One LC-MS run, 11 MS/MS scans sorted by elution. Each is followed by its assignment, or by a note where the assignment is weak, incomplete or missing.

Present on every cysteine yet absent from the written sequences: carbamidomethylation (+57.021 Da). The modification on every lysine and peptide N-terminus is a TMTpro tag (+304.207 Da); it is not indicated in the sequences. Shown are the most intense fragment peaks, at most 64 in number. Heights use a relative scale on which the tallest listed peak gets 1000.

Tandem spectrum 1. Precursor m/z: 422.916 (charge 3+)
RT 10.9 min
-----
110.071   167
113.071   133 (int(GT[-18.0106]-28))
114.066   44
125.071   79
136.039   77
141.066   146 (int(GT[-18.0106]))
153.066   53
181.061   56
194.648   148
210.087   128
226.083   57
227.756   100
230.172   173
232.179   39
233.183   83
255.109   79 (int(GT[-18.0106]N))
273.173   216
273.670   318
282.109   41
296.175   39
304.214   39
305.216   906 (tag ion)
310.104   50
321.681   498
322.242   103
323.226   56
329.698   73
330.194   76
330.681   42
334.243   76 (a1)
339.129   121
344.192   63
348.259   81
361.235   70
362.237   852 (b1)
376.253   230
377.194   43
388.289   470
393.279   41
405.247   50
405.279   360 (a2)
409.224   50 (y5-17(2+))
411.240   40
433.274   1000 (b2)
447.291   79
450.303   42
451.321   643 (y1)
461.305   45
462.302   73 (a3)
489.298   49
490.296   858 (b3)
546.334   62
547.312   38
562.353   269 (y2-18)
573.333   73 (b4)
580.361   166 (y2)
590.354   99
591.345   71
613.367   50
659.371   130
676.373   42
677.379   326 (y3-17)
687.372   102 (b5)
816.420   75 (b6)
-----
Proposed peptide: GAGT[-18.0106]NEK (70%); alternatively GAGTNE[-18.0106]K (5%)
Observed mass: 1265.726 Da

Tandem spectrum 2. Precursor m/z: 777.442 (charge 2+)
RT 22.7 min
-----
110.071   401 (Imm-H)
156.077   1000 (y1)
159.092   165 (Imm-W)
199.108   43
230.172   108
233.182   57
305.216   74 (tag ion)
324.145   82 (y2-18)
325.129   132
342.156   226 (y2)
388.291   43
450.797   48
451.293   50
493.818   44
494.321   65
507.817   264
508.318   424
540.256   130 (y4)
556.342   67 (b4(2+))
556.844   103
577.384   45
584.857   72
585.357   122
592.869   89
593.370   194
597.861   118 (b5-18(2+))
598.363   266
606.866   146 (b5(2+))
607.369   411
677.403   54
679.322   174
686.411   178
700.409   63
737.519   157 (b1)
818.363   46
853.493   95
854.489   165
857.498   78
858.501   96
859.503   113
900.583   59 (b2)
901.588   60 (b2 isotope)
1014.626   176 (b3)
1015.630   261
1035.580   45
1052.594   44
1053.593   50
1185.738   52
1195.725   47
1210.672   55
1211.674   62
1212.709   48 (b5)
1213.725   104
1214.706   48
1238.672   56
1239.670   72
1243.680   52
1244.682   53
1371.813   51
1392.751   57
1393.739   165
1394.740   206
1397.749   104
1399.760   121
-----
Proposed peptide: KYNPTWH (99%)
PTMs: only the fixed ones | Calculated mass: 1552.8647 Da | Explained intensity: 35% | Bond coverage: 6 of 6 | Observed mass: 1552.869 Da | Termini: one end was not made by the enzyme | Order not shown by the fragments: none

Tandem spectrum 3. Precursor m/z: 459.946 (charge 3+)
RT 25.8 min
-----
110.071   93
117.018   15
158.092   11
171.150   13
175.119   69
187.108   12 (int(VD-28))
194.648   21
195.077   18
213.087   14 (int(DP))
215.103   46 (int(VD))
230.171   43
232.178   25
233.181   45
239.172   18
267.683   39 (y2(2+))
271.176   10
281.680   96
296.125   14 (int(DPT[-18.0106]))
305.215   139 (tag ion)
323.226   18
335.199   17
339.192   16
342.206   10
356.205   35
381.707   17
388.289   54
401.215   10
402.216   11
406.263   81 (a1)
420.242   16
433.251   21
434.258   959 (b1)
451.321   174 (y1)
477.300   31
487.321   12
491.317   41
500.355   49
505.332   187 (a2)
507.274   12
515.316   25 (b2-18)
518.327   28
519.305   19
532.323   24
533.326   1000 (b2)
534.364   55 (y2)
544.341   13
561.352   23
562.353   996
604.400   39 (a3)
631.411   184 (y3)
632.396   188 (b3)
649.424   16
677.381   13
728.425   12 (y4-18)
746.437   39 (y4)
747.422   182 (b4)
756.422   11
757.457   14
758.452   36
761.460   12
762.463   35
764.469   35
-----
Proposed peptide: EVVDPT[-18.0106]K (90%)
PTMs: dehydration on T6 | Calculated mass: 1376.8161 Da | Explained intensity: 61% | Bond coverage: 6 of 6 | Observed mass: 1376.816 Da | Order not shown by the fragments: none

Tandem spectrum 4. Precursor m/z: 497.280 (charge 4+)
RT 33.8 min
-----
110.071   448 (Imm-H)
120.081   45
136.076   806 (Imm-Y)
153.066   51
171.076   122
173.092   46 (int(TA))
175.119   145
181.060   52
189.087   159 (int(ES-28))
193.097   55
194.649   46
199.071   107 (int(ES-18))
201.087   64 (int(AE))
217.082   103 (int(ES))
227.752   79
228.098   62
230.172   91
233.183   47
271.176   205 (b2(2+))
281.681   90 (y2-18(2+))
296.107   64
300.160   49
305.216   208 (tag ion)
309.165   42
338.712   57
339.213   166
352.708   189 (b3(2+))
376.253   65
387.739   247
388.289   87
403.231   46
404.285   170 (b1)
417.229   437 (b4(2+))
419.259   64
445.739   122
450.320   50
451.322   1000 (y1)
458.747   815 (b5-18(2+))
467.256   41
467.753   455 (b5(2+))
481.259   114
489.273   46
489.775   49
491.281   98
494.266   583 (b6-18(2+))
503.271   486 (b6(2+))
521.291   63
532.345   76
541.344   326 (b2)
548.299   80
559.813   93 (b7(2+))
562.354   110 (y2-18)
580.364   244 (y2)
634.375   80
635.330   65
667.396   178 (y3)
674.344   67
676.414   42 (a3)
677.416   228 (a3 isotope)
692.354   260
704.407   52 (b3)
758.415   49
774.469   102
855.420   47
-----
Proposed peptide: VHYETALAESEK via the M+1 peak (99%)
PTMs: only the fixed ones | Calculated mass: 1984.0763 Da | Explained intensity: 71% | Bond coverage: 10 of 11 | Observed mass: 1985.091 Da (M+1 peak) | Order not shown by the fragments: A8-E9

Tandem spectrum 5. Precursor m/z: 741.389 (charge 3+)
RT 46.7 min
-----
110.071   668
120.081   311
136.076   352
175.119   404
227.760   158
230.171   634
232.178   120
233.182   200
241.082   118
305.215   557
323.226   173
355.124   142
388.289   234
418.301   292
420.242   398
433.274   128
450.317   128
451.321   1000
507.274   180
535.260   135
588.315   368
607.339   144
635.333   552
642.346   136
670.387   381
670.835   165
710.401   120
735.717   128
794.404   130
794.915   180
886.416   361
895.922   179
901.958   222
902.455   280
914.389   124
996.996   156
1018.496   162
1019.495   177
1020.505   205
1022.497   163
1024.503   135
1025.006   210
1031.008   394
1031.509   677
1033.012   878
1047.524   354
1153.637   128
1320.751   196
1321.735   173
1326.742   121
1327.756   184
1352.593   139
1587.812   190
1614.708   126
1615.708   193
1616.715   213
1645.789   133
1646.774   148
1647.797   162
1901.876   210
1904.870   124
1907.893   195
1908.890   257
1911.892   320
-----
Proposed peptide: no reliable match
Observed mass: 2221.145 Da

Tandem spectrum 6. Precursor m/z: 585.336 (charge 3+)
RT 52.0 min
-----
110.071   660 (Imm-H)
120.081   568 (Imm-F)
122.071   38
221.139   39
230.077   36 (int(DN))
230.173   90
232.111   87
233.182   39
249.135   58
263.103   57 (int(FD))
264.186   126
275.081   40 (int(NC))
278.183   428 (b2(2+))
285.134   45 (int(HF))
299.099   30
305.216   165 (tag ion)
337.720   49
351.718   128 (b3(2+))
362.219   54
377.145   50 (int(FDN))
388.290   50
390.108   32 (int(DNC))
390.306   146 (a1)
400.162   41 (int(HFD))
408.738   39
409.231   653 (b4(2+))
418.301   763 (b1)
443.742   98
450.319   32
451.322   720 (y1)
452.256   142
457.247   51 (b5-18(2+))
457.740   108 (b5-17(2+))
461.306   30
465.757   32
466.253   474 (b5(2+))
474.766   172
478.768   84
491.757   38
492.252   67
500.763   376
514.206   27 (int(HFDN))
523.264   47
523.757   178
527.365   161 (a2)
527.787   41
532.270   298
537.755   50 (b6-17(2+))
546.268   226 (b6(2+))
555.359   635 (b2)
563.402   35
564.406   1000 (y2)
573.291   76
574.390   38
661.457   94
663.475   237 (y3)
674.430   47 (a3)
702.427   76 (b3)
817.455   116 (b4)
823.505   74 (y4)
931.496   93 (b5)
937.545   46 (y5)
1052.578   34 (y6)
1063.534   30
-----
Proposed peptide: LHFDNCVLK (99%)
PTMs: only the fixed ones | Calculated mass: 1752.9842 Da | Explained intensity: 75% | Bond coverage: 8 of 8 | Observed mass: 1752.986 Da | Order not shown by the fragments: none

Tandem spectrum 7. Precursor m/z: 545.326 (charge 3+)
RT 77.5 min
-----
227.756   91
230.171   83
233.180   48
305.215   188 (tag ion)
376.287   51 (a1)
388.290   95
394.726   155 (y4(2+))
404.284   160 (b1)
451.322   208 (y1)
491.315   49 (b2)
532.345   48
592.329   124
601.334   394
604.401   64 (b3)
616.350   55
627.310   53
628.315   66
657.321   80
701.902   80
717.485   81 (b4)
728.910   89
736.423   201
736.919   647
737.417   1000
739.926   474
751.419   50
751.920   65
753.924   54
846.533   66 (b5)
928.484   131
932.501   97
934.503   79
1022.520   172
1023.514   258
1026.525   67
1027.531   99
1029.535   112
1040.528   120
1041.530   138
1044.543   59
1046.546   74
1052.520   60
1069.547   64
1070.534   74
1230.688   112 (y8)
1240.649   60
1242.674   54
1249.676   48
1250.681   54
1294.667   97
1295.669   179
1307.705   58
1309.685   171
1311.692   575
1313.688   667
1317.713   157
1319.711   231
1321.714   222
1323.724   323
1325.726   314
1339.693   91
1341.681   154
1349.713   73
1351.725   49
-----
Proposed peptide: VSILESLDK plus a sodium ion in place of a proton (+21.982 Da), site not determined (40%)
Observed mass: 1632.956 Da

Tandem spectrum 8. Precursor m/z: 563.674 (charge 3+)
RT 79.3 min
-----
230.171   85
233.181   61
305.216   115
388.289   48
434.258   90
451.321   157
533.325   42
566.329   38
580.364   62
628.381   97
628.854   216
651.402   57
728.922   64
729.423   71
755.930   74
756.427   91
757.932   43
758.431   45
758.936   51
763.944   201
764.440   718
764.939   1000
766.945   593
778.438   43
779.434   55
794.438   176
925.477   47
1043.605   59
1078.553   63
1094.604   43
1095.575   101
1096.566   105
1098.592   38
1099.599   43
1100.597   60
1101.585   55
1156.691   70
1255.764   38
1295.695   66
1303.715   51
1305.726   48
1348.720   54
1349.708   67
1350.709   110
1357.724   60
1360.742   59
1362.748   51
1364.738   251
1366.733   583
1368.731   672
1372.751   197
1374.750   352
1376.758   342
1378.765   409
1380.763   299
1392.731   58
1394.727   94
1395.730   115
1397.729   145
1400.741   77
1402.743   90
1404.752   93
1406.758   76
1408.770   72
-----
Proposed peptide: unassigned
Observed mass: 1688.000 Da

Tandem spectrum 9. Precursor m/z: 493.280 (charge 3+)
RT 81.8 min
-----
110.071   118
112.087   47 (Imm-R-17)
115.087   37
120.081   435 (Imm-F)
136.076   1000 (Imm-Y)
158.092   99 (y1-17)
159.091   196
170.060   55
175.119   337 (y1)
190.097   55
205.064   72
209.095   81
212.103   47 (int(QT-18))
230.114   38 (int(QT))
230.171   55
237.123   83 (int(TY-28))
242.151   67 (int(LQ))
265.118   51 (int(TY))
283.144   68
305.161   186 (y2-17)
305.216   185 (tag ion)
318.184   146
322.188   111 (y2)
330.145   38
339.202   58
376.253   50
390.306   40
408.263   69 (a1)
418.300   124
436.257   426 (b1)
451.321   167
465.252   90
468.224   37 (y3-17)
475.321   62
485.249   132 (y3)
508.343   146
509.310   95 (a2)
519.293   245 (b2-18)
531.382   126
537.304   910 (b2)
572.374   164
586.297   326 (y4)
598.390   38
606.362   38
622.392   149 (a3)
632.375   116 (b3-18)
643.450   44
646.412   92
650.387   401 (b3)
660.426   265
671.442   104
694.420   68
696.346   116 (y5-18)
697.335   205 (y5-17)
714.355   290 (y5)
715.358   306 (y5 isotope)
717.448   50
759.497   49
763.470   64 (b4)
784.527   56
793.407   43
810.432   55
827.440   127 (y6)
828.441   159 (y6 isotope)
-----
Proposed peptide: MTILQTYFR via the M+1 peak (99%)
PTMs: only the fixed ones | Calculated mass: 1475.8131 Da | Explained intensity: 71% | Bond coverage: 8 of 8 | Observed mass: 1476.818 Da (M+1 peak) | Order not shown by the fragments: none

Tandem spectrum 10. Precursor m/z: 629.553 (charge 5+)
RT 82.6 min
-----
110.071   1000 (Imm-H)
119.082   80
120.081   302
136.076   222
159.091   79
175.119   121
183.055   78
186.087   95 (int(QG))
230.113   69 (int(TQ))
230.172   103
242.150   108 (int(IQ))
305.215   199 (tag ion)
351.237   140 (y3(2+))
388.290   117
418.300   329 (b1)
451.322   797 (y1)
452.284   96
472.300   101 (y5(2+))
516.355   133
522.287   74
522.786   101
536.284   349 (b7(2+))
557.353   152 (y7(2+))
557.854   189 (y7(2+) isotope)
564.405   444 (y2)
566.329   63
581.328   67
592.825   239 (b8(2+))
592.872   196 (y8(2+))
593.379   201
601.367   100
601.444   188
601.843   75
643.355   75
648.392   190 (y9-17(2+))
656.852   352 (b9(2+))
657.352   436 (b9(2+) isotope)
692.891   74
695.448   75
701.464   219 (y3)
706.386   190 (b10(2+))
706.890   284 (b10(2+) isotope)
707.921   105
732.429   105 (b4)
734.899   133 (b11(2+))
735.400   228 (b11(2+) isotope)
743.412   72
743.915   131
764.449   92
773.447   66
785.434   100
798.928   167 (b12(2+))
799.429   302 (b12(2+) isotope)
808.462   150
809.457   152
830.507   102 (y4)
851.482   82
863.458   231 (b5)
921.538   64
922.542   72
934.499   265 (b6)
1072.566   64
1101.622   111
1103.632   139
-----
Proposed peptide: LQGEMAHIQVGQMTQAGLLEHLK via the M+3 peak (95%)
PTMs: only the fixed ones | Calculated mass: 3139.7131 Da | Explained intensity: 67% | Bond coverage: 17 of 22 | Observed mass: 3142.729 Da (M+3 peak) | Order not shown by the fragments: Q2-E4, M13-Q15, G17-L18

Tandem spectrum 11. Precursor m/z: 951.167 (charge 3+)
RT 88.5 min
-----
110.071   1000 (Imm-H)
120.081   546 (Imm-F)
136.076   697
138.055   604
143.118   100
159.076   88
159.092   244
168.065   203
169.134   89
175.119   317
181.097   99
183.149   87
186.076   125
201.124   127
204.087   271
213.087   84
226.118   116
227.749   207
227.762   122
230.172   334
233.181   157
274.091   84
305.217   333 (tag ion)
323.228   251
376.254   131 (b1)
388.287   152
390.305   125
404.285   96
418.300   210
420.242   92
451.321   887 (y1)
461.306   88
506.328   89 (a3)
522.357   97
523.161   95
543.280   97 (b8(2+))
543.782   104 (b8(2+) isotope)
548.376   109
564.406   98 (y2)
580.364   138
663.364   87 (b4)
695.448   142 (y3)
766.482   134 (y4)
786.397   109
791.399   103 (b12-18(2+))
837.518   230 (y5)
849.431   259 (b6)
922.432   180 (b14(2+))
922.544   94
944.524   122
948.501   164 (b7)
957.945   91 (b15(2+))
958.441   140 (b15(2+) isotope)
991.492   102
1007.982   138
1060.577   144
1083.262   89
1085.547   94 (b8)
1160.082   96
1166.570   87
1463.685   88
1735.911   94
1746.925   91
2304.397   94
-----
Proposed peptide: ATGEADVHFETHEDAVAAMLK via the M+1 peak (90%)
PTMs: only the fixed ones | Calculated mass: 2849.4515 Da | Explained intensity: 41% | Bond coverage: 12 of 20 | Observed mass: 2850.479 Da (M+1 peak) | Order not shown by the fragments: T2-E4, A5-D6, F9-D14

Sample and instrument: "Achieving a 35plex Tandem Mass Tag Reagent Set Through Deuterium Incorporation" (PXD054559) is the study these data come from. The sample originates from Homo sapiens. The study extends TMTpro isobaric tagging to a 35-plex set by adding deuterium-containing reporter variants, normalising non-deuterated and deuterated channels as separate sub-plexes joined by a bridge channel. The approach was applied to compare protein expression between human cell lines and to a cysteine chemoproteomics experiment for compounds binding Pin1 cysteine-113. The protease used was trypsin. Fragmentation | HCD.